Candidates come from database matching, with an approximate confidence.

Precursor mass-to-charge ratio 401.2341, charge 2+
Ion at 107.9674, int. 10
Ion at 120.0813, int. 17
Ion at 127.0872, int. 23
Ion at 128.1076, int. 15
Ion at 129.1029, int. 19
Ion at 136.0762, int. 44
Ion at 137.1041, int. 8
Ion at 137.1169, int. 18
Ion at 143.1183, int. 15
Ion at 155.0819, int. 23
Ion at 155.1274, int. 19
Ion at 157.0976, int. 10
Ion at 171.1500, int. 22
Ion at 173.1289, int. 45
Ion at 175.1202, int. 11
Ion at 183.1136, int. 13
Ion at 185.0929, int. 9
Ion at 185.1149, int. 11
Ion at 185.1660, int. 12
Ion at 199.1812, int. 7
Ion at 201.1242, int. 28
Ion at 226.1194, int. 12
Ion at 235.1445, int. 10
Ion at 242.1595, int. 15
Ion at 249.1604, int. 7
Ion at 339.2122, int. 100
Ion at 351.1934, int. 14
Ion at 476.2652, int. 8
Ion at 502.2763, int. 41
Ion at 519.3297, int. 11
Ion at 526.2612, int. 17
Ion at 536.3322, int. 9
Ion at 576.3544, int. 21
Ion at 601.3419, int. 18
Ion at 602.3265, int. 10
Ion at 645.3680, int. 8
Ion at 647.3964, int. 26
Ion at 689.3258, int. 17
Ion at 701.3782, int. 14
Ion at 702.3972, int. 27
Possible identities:
1) VTVYPSK(+8) (confidence 99%)
Mods: a heavy SILAC label on K7
Elemental formula: C31[13C]6H60N6[15N]2O11
Residues whose order the peaks leave open: none
Fragment matches: Y immonium (136.0762), y1-H2O (137.1169), y1 (155.1274), internal PS-CO (157.0976), a2 (173.1289), b2-H2O (183.1136), internal PS (185.0929), b2 (201.1242), y2 (242.1595), y3 (339.2122), y4 (502.2763), y5 (601.3419), y6 (702.3972)

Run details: The biological material was derived from Homo sapiens. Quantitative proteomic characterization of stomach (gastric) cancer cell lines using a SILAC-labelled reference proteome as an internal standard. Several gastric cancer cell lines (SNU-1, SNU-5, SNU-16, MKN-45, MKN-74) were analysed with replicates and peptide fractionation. Sample conditions: strain: MKN-74; material: cells; health: stomach cancer; fraction: fraction 7. enzyme=trypsin. Fragmentation by HCD; spectra measured on Q Exactive.